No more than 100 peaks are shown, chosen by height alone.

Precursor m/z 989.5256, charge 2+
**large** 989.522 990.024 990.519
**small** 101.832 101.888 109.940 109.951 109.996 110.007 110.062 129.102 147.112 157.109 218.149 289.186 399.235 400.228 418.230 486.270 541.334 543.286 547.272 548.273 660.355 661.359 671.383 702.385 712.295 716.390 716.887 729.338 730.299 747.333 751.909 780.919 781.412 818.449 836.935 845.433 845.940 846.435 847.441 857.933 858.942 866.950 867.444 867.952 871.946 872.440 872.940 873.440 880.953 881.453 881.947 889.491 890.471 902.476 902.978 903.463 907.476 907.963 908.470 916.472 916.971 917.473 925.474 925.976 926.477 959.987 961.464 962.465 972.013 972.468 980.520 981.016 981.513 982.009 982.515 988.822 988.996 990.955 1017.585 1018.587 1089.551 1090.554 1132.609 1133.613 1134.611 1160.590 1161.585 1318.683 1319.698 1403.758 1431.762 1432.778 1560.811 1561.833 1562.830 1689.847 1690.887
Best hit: RIESGKFAKDWLEEAAK (near certain)
PTMs: none | Molecular formula: C89H140N24O27 | Monoisotopic mass: 1977.0320 Da | Precursor mass error: +2.4 ppm | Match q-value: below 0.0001 | Taxon: Akkermansia muciniphila | Measured neutral mass: 1977.037 Da | Residues whose order the peaks leave open: R1-E3
Assignments: 147.112 is y(1), 218.149 is y(2), 289.186 is y(3), 418.230 is y(4), 547.272 is y(5), 660.355 is y(6), 846.435 is y(7), 961.464 is y(8), 1089.551 is y(9), 1160.590 is y(10), 399.235 is b(3), 486.270 is b(4), 543.286 is b(5), 671.383 is b(6), 818.449 is b(7), 889.491 is b(8), 1017.585 is b(9), 1132.609 is b(10), 1318.683 is b(11), 1431.762 is b(12), 716.390 is b(12)^2, 1560.811 is b(13), 780.919 is b(13)^2, 1689.847 is b(14), 845.433 is b(14)^2, 880.953 is b(15)^2, 916.472 is b(16)^2, 129.102 is y(1)-H2O, 781.412 is y(14)-H2O^2, 902.476 is y(16)-H2O^2, 871.946 is b(15)-H2O^2, 872.440 is b(15)-NH3^2, 907.476 is b(16)-H2O^2, 907.963 is b(16)-NH3^2, 980.520 is parent-H2O^2, 981.016 is parent-NH3^2, 989.522 is parent^2, 548.273 is y(5) 13C, 661.359 is y(6) 13C, 716.887 is b(12)^2 13C, 845.940 is b(14)^2 13C, 847.441 is y(7) 13C, 872.940 is b(15)-NH3^2 13C, 873.440 is b(15)-NH3^2 13C2, 881.453 is b(15)^2 13C, 881.947 is b(15)^2 13C2, 902.978 is y(16)-H2O^2 13C, 908.470 is b(16)-NH3^2 13C, 916.971 is b(16)^2 13C, 917.473 is b(16)^2 13C2, 962.465 is y(8) 13C, 981.513 is parent-NH3^2 13C, 982.009 is parent-NH3^2 13C2, 982.515 is parent-NH3^2 13C3, 990.024 is parent^2 13C, 990.519 is parent^2 13C2, 1018.587 is b(9) 13C, 1090.554 is y(9) 13C, 1133.613 is b(10) 13C, 1134.611 is b(10) 13C2, 1161.585 is y(10) 13C

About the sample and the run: The sample under study is from Akkermansia muciniphila ATCC BAA-835. Experimental condition: strain: MucT (ATCC BAA-835); material: cells; medium: basal medium; treatment: vehicle control; time: 12 h. The protein sample was treated with trypsin for digestion. Data were collected with HCD fragmentation on Orbitrap Exploris 480.